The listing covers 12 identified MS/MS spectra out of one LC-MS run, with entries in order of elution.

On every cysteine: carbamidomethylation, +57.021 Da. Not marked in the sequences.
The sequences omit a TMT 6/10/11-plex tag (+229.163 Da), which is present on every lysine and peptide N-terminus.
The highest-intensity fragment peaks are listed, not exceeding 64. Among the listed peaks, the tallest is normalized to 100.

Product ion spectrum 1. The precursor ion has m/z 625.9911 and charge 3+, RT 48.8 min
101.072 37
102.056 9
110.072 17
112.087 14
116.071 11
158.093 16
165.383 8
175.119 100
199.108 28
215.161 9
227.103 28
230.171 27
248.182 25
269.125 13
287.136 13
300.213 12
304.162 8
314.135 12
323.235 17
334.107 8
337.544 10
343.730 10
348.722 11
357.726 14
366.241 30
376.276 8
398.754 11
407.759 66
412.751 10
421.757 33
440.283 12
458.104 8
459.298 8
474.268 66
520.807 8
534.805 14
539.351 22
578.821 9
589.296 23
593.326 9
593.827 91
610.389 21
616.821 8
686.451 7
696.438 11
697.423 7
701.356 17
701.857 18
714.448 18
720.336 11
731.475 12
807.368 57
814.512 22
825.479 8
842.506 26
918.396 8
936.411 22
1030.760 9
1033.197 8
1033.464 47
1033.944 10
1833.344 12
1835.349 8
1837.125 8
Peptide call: RAVASQPESMDAVER picked at isotope +1
Estimated confidence: 0.99
Fragment annotation: immonium Q at 101.072, immonium E at 102.056, immonium R-NH3 at 112.087, y1-NH3 at 158.093, y1 at 175.119, int(PE-CO) at 199.108, int(PE) at 227.103, intact tag at 230.171, y2-NH3 at 287.136, y2 at 304.162, int(PES) at 314.135, int(SMD) at 334.107, b5-H2O^2 at 348.722, b5^2 at 357.726, b6-H2O^2 at 412.751, b6^2 at 421.757, b2-NH3 at 440.283, y4 at 474.268, b8^2 at 534.805, b3-NH3 at 539.351, y5 at 589.296, b4-NH3 at 610.389, a5 at 686.451, b5-H2O at 696.438, b5-NH3 at 697.423, b11^2 at 701.356, b11^2 iso1 at 701.857, b5 at 714.448, y6 at 720.336, y7 at 807.368, a6 at 814.512, b6-NH3 at 825.479, b6 at 842.506, y8-H2O at 918.396, y8 at 936.411, y9 at 1033.464

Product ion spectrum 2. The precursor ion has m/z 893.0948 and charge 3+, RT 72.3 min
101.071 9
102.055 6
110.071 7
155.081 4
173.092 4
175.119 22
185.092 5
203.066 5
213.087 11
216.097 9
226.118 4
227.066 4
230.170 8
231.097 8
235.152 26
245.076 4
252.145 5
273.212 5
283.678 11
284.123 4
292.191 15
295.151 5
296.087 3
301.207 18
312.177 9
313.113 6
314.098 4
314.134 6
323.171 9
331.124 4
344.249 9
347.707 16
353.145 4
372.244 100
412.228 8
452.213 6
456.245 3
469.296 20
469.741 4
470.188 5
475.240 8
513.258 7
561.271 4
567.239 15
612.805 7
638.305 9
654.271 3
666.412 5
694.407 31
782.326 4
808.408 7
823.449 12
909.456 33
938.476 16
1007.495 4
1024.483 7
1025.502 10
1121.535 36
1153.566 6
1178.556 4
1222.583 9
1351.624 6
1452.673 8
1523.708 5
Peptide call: AAPPQEDSQATETPDTGLYYHR picked at isotope +1
Estimated confidence: 0.99
Fragment annotation: immonium Q at 101.071, immonium E at 102.055, immonium H at 110.071, int(AT-H2O) at 155.081, int(AT) at 173.092, y1 at 175.119, int(PD-CO) at 185.092, int(DS) at 203.066, int(PD) at 213.087, int(SQ) at 216.097, int(PQ) at 226.118, int(ED-H2O) at 227.066, intact tag at 230.170, int(TE) at 231.097, int(ED) at 245.076, a1 at 273.212, y2-NH3 at 295.151, b1 at 301.207, y2 at 312.177, int(DSQ-H2O) at 313.113, int(TPD) at 314.134, int(PPQ) at 323.171, int(DSQ) at 331.124, a2 at 344.249, b2 at 372.244, int(PPQE) at 452.213, b3 at 469.296, int(PQED) at 470.188, y3 at 475.240, y9^2 at 561.271, int(PPQED) at 567.239, y4 at 638.305, int(PPQEDS) at 654.271, a5 at 666.412, b5 at 694.407, y6 at 808.408, b6 at 823.449, y7 at 909.456, b7 at 938.476, b8-H2O at 1007.495, y8 at 1024.483, b8 at 1025.502, y9 at 1121.535, b9 at 1153.566, y10 at 1222.583, y11 at 1351.624, y12 at 1452.673, y13 at 1523.708

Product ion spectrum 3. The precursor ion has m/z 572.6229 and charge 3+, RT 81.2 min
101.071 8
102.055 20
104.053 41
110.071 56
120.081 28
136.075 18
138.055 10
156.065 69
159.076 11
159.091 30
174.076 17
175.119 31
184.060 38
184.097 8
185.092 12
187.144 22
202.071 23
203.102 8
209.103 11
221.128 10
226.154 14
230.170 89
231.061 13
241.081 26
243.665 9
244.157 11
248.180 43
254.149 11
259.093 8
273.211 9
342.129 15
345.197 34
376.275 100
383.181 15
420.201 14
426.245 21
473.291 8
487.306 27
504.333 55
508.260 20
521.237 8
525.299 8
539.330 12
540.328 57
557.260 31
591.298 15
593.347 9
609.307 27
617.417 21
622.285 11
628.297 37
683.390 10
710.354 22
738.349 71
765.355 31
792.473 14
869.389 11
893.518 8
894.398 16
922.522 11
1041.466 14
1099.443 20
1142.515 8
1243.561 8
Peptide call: DYTEMN[Deamidated]DLQK
Estimated confidence: 0.98
Fragment annotation: immonium Q at 101.071, immonium E at 102.055, immonium M at 104.053, immonium Y at 136.075, intact tag at 230.170, y2-NH3^2 at 244.157, b1 at 345.197, y1 at 376.275, y2-NH3 at 487.306, y2 at 504.333, b2 at 508.260, b3-H2O at 591.298, b3 at 609.307, y3 at 617.417, a4 at 710.354, b4 at 738.349, b5 at 869.389, b7 at 1099.443

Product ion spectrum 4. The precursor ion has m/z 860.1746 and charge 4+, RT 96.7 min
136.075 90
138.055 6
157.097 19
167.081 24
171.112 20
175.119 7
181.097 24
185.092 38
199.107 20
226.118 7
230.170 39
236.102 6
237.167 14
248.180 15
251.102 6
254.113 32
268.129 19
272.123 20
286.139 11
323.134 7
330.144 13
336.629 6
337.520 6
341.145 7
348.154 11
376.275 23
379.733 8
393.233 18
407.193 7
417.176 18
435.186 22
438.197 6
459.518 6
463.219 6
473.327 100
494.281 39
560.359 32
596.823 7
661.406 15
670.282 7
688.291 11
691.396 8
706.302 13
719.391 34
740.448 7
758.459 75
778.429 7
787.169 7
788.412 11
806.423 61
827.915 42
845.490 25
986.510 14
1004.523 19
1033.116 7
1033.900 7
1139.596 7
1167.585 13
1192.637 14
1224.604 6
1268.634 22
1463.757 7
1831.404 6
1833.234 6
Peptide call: YTPQSPTYTPSSPSYSPSSPSYSPTSPK picked at isotope +1
Estimated confidence: 0.99
Fragment annotation: immonium Y at 136.075, int(SP-CO) at 157.097, int(SP-H2O) at 167.081, int(TP-CO) at 171.112, int(TP-H2O) at 181.097, int(SP) at 185.092, int(TP) at 199.107, int(PQ) at 226.118, intact tag at 230.170, y2^2 at 237.167, int(SY) at 251.102, int(PSS-H2O) at 254.113, int(SPT-H2O) at 268.129, int(PSS) at 272.123, int(SPT) at 286.139, int(PSY-H2O) at 330.144, int(PSY) at 348.154, y1 at 376.275, y5^2 at 379.733, b1 at 393.233, int(SPSY) at 435.186, int(PTYT) at 463.219, y2 at 473.327, b2 at 494.281, y3 at 560.359, y9^2 at 596.823, y4 at 661.406, a4 at 691.396, b4 at 719.391, y5-H2O at 740.448, y5 at 758.459, a5 at 778.429, b5-H2O at 788.412, b5 at 806.423, y6 at 845.490, b7-H2O at 986.510, b7 at 1004.523, a8 at 1139.596, b8 at 1167.585, y9 at 1192.637, b9 at 1268.634, y12 at 1463.757

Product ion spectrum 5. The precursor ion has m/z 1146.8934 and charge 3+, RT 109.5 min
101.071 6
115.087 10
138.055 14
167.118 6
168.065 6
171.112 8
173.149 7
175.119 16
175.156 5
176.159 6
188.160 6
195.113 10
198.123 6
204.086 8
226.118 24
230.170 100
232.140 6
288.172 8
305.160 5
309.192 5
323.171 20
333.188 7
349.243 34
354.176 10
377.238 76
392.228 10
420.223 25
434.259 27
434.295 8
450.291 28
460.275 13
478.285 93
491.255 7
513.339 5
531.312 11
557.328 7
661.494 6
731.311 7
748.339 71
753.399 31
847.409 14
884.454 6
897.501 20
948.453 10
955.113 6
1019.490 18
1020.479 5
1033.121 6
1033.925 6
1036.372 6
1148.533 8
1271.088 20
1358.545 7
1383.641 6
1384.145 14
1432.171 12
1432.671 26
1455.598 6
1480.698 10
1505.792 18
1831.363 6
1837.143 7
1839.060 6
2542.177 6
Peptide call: FTPPPQPQQCMEFDKEATVPCSATGR picked at isotope +1
Estimated confidence: 0.99
Fragment annotation: immonium Q at 101.071, int(PP-CO) at 167.118, y1 at 175.119, int(PP) at 195.113, int(PQ-CO) at 198.123, int(PQ) at 226.118, intact tag at 230.170, y2 at 232.140, int(PPQ) at 323.171, y3 at 333.188, a1 at 349.243, int(QPQ) at 354.176, b1 at 377.238, int(PPPQ) at 420.223, a2 at 450.291, b2-H2O at 460.275, b2 at 478.285, y5 at 491.255, b3-H2O at 557.328, y7-NH3 at 731.311, y7 at 748.339, y12^2 at 753.399, y8 at 847.409, y14^2 at 884.454, b6 at 897.501, y9 at 948.453, y23^3 at 955.113, y10 at 1019.490, y11 at 1148.533, y20^2 at 1271.088, y22^2 at 1383.641, y22^2 iso1 at 1384.145, y23^2 at 1432.171, y23^2 iso1 at 1432.671, y24^2 at 1480.698, y12 at 1505.792

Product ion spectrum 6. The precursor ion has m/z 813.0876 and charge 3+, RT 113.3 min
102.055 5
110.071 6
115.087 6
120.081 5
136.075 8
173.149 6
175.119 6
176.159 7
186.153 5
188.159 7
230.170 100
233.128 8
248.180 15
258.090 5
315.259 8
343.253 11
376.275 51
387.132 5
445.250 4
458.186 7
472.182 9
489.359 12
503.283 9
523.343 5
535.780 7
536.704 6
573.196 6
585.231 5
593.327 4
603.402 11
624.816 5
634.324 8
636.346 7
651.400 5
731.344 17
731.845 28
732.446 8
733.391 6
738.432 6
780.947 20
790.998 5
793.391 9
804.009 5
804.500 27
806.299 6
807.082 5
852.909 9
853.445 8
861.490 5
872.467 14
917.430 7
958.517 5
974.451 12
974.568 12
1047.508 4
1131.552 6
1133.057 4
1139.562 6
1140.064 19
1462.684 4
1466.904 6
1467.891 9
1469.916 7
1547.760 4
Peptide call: LCMVRPCEADLEENIK picked at isotope +2
Estimated confidence: 0.99
Fragment annotation: immonium E at 102.055, intact tag at 230.170, a1 at 315.259, b1 at 343.253, y1 at 376.275, int(PCE) at 387.132, b5^2 at 445.250, y2 at 489.359, b2 at 503.283, int(PCEAD) at 573.196, y3 at 603.402, b3 at 634.324, b10^2 at 731.344, b10^2 iso1 at 731.845, y4 at 732.446, b4 at 733.391, y5 at 861.490, b5-NH3 at 872.467, y6 at 974.568

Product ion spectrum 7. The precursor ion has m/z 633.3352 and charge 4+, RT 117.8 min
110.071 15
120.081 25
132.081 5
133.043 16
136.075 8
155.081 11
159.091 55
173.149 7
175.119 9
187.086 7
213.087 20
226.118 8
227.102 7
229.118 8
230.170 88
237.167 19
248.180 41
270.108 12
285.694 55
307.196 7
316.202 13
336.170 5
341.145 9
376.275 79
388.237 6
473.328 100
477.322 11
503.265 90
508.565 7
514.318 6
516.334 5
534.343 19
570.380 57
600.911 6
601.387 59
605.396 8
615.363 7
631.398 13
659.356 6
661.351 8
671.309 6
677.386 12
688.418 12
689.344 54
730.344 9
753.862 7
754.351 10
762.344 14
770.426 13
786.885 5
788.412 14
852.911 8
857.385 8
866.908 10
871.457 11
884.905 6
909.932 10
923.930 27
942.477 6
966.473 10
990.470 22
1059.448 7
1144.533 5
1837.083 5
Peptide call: SADWVSDWSSRPENIPPK picked at isotope +1
Estimated confidence: 0.99
Fragment annotation: immonium W at 159.091, int(PE) at 227.102, intact tag at 230.170, y2^2 at 237.167, y3^2 at 285.694, int(PEN) at 341.145, y1 at 376.275, b2 at 388.237, y2 at 473.328, b3 at 503.265, y3 at 570.380, a4 at 661.351, y10^2 at 677.386, b4 at 689.344, b11^2 at 753.862, y11^2 at 770.426, b5 at 788.412, b13^2 at 866.908, y13^2 at 871.457, b14^2 at 923.930, b7 at 990.470

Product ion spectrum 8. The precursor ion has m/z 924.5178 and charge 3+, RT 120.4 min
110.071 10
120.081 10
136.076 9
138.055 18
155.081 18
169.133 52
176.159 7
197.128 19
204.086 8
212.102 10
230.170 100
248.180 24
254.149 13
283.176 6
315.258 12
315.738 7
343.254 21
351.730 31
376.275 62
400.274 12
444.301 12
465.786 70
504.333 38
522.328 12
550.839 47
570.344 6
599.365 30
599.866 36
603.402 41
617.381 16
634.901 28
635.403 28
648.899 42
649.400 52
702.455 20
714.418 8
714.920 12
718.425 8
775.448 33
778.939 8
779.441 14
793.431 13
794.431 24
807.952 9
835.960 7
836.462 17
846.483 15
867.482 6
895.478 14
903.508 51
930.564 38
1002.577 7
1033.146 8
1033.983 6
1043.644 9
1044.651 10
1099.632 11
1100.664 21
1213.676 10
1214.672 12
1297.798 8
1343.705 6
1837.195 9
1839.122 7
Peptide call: KDIDLGPVMEGGPVGAGDVQK picked at isotope +2
Estimated confidence: 0.99
Fragment annotation: int(GP) at 155.081, int(PV-CO) at 169.133, int(PV) at 197.128, int(GGP) at 212.102, intact tag at 230.170, int(GPV) at 254.149, b2^2 at 351.730, y1 at 376.275, b4^2 at 465.786, y2 at 504.333, b5^2 at 522.328, b6^2 at 550.839, b7^2 at 599.365, b7^2 iso1 at 599.866, y3 at 603.402, b8^2 at 648.899, b8^2 iso1 at 649.400, b2 at 702.455, b9^2 at 714.418, b9^2 iso1 at 714.920, y4 at 718.425, y5 at 775.448, b10^2 at 778.939, b10^2 iso1 at 779.441, b12^2 at 835.960, b12^2 iso1 at 836.462, y6 at 846.483, y7 at 903.508, b4 at 930.564, y8 at 1002.577, b5 at 1043.644, b5 iso1 at 1044.651, y9 at 1099.632, b6 at 1100.664, y11 at 1213.676, y11 iso1 at 1214.672

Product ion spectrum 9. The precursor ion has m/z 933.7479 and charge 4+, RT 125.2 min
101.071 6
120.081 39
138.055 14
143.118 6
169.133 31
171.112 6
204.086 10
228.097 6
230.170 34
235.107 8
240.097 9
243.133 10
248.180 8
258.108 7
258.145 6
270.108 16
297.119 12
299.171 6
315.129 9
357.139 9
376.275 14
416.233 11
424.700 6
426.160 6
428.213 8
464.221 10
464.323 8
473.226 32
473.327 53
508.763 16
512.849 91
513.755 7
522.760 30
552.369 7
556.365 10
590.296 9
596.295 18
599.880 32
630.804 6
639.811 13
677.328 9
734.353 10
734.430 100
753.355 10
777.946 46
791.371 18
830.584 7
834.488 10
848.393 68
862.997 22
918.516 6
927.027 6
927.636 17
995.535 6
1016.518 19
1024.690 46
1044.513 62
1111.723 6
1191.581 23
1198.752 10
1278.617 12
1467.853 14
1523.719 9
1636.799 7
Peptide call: ADSSSGGGPVFSSTGILEQGLSPGDSSPPKPK picked at isotope +1
Estimated confidence: 0.99
Fragment annotation: immonium Q at 101.071, immonium F at 120.081, int(GI-CO) at 143.118, int(GI) at 171.112, intact tag at 230.170, int(FS) at 235.107, int(EQ-H2O) at 240.097, int(LE) at 243.133, int(EQ) at 258.108, int(GLS) at 258.145, int(PGD) at 270.108, int(EQG-H2O) at 297.119, int(QGL) at 299.171, int(EQG) at 315.129, int(SPGD) at 357.139, y1 at 376.275, b2 at 416.233, int(LEQG) at 428.213, y4^2 at 464.323, y2 at 473.327, y5^2 at 512.849, int(PPK) at 552.369, y6^2 at 556.365, b4 at 590.296, y7^2 at 599.880, b5 at 677.328, b6 at 734.353, y10^2 at 734.430, y11^2 at 777.946, b7 at 791.371, y3 at 830.584, y12^2 at 834.488, b8 at 848.393, y13^2 at 862.997, y14-NH3^2 at 918.516, y14^2 at 927.027, y4 at 927.636, a10 at 1016.518, y5 at 1024.690, b10 at 1044.513, y6 at 1111.723, b11 at 1191.581, y7 at 1198.752, b12 at 1278.617, y10 at 1467.853, b15 at 1523.719, b16 at 1636.799

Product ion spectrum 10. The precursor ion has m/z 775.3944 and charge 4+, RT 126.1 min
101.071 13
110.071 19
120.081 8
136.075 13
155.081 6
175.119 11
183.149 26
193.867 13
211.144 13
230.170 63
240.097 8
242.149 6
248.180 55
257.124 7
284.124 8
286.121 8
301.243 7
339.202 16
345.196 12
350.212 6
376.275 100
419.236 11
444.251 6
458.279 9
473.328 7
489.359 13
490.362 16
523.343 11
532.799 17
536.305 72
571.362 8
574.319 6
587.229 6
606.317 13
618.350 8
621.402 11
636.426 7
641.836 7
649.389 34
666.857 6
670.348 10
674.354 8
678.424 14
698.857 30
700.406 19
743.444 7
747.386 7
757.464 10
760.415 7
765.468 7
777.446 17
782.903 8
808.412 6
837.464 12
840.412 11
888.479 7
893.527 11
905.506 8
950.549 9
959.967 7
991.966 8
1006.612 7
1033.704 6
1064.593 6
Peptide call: DIIEHLNM[Oxidation]AGGPADTSDPLQQICK picked at isotope +1
Estimated confidence: 0.98
Fragment annotation: immonium Q at 101.071, immonium H at 110.071, int(GP) at 155.081, int(PL-CO) at 183.149, int(PL) at 211.144, intact tag at 230.170, int(LQ) at 242.149, int(QQ) at 257.124, int(PAD) at 284.124, int(PLQ) at 339.202, b1 at 345.196, y1 at 376.275, b5^2 at 419.236, b2 at 458.279, b7^2 at 532.799, y2 at 536.305, b3 at 571.362, int(PADTSD) at 587.229, b8^2 at 606.317, b9^2 at 641.836, y3 at 649.389, b10^2 at 670.348, b11^2 at 698.857, b4 at 700.406, b12^2 at 747.386, y4-NH3 at 760.415, y4 at 777.446, b13^2 at 782.903, b5 at 837.464, b14^2 at 840.412, y5-NH3 at 888.479, y5 at 905.506, b6 at 950.549, b17^2 at 991.966, b7 at 1064.593

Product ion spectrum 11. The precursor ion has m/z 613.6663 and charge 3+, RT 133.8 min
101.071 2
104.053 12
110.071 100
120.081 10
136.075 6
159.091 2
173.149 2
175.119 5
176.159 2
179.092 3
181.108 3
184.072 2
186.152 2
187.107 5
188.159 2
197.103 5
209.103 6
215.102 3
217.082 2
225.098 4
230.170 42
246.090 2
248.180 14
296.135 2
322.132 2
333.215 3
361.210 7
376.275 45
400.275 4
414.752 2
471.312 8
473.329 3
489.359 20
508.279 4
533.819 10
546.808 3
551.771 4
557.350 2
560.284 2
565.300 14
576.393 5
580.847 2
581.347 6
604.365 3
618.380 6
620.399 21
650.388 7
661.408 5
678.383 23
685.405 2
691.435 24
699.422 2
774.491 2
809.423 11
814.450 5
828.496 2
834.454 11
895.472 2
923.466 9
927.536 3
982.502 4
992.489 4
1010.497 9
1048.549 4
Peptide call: MFGLMNSHAMLK picked at isotope +1
Estimated confidence: 0.99
Fragment annotation: immonium M at 104.053, immonium H at 110.071, immonium F at 120.081, int(HA-CO) at 181.108, int(SH-CO) at 197.103, int(HA) at 209.103, int(SH) at 225.098, intact tag at 230.170, int(MN) at 246.090, int(SHA) at 296.135, a1 at 333.215, b1 at 361.210, y1 at 376.275, y5^2 at 414.752, y2 at 489.359, b2 at 508.279, b3 at 565.300, y3 at 620.399, a4 at 650.388, b4 at 678.383, y4 at 691.435, b5 at 809.423, y5 at 828.496, a6 at 895.472, b6 at 923.466, a7 at 982.502, b7-H2O at 992.489, b7 at 1010.497

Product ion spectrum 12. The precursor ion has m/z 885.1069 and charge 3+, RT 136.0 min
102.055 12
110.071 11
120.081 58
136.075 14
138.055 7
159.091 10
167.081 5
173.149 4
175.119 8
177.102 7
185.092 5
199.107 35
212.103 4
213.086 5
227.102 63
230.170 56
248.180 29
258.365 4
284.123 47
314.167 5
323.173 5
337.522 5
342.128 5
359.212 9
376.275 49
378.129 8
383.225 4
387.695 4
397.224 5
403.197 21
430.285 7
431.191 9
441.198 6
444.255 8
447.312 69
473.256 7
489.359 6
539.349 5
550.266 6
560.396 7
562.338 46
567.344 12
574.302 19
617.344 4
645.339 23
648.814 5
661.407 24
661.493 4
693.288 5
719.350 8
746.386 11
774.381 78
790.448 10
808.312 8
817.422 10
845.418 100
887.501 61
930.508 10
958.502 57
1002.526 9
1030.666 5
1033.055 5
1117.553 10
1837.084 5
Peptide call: ENTAEALPEGFFDDPEVDAK picked at isotope +1
Estimated confidence: 0.99
Fragment annotation: immonium E at 102.055, immonium F at 120.081, int(DP-CO) at 185.092, int(PE-CO) at 199.107, int(DP) at 213.086, int(PE) at 227.102, intact tag at 230.170, int(PEG) at 284.123, int(DPE) at 342.128, b1 at 359.212, y1 at 376.275, int(FDD) at 378.129, y2-NH3 at 430.285, int(PEGF) at 431.191, int(DPEV) at 441.198, y6^2 at 444.255, y2 at 447.312, b2 at 473.256, y3 at 562.338, b3 at 574.302, a4 at 617.344, b4 at 645.339, y4 at 661.407, int(PEGFFD) at 693.288, a5 at 746.386, b5 at 774.381, y5 at 790.448, a6 at 817.422, b6 at 845.418, y6 at 887.501, a7 at 930.508, b7 at 958.502, y7 at 1002.526, y8 at 1117.553

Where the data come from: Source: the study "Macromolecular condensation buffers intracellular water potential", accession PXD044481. Species sampled: Mus musculus. Primary mouse lung fibroblasts were adapted for two weeks to different temperatures and medium osmolarities to study proteome and phosphoproteome adaptation to changes in water potential. Ten samples (five conditions in duplicate) were TMT-labelled, pooled and fractionated. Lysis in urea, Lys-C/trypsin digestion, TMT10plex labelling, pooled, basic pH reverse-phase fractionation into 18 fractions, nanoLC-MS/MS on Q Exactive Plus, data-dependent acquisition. Experimental condition: material: primary lung fibroblasts; tmt channels: control, hypoosmotic, hyperosmotic, low temperature, high temperature (duplicates) mixed in one run. Enzymatic digestion was performed using trypsin. Precursors were fragmented using HCD.